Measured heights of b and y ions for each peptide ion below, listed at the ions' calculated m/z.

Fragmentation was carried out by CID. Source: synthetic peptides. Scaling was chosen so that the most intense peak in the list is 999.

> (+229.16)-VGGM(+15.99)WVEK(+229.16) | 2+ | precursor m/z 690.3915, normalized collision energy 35
329.239 330 b1
376.276 999 y1
386.260 190 b2
443.282 120 b3
505.318 490 y2
526.276 120 y7²⁺
590.317 130 b4
604.387 250 y3
776.396 300 b5
790.466 270 y4
875.465 220 b6
937.501 30 y5
994.523 70 y6
1004.507 430 b7
1051.544 370 y7

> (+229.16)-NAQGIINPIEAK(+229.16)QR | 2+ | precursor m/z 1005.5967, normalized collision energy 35
303.178 20 y2
344.213 170 b1
415.250 210 b2
535.830 10 y7²⁺
543.309 380 b3
592.851 30 y8²⁺
600.330 490 b4
649.393 30 y9²⁺
660.435 90 y3
705.935 30 y10²⁺
713.414 769 b5
731.473 689 y4
734.446 70 y11²⁺
798.475 110 y12²⁺
826.498 659 b6
833.994 140 y13²⁺
854.512 110 b12²⁺
860.515 260 y5
918.541 380 b13²⁺
940.541 879 b7
973.599 350 y6
1037.594 40 b8
1070.652 999 y7
1150.678 150 b9
1184.695 839 y8
1279.721 330 b10
1297.779 659 y9
1350.758 50 b11
1410.863 90 y10
1467.885 390 y11
1595.943 140 y12
1666.980 130 y13
1708.016 30 b12
1836.074 120 b13

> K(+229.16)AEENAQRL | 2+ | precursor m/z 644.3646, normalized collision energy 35
416.262 50 y3
429.302 350 b2
430.217 100 y7²⁺
436.737 150 b6²⁺
487.299 50 y4
558.345 699 b3
578.817 999 b8²⁺
601.342 799 y5
687.387 599 b4
730.384 500 y6
801.430 150 b5
859.427 100 y7
872.468 250 b6
1000.526 200 b7

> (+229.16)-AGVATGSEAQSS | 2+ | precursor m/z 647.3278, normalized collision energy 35
193.082 20 y2
301.207 30 b1
321.140 40 y3
392.178 20 y4
457.297 60 b3
521.220 10 y5
528.334 160 b4
608.252 60 y6
629.382 999 b5
665.274 60 y7
686.403 40 b6
766.321 90 y8
773.435 30 b7
837.358 20 y9
902.478 80 b8
973.515 100 b9
993.448 20 y11
1101.574 130 b10

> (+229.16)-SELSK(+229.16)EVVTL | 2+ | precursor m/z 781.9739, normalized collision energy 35
317.202 34 b1
446.245 135 b2
502.313 123 b5²⁺
559.329 67 b3
560.329 22 y5
566.834 595 b6²⁺
616.369 909 b7²⁺
646.361 34 b4
665.903 999 b8²⁺
716.427 685 b9²⁺
917.587 34 y6
1003.619 22 b5
1004.619 90 y7
1117.703 79 y8
1132.661 34 b6
1231.730 34 b7
1246.746 34 y9
1330.798 22 b8

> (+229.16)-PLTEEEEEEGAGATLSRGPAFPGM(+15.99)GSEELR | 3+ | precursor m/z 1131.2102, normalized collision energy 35
670.397 333 b4
799.440 333 b5
928.482 333 b6
991.451 333 y9
1015.000 333 b17²⁺
1039.010 999 y21²⁺
1057.525 333 b7
1186.568 666 b8
1201.090 999 b21²⁺
1297.095 333 y25²⁺
1315.610 666 b9
1476.662 333 y28²⁺
1488.193 333 b27²⁺
1552.714 666 b28²⁺
1609.256 666 b29²⁺

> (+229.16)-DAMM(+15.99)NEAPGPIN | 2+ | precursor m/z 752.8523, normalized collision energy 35
343.198 30 y3
400.219 20 y4
497.272 749 y5
568.309 100 y6
694.310 30 b4
697.352 90 y7
808.353 10 b5
811.394 10 y8
937.396 110 b6
1008.433 999 b7
1089.470 10 y10
1162.507 40 b9

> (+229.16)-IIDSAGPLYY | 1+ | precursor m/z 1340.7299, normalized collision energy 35
456.338 80 b2
555.281 10 y4
571.365 639 b3
658.397 220 b4
683.340 20 y6
729.434 390 b5
786.456 450 b6
883.509 80 b7
996.593 629 b8
998.483 20 y9
1159.656 999 b9